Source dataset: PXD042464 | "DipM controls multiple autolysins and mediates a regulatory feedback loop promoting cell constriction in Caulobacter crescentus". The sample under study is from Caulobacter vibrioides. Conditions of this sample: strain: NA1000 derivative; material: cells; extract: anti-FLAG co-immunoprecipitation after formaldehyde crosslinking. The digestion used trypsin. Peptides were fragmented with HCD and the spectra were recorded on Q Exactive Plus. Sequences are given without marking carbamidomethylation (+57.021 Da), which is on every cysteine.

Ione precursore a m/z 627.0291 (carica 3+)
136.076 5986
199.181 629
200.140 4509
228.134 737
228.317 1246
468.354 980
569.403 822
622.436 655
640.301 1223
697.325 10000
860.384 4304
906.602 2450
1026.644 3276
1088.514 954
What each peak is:
640.30 y6
697.33 y7
860.38 y8
1088.51 y10
468.35 b4
906.60 b8
199.18 a2
136.08 immonium Y
Match: LLKLPLIDLYGGSYGTR
Confidence in the match: 90%
Mods: none
Explained intensity: 70%
Bonds covered: 6 of 16
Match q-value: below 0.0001
Residues whose order the peaks leave open: L1-L4, P5-I7, G12-R17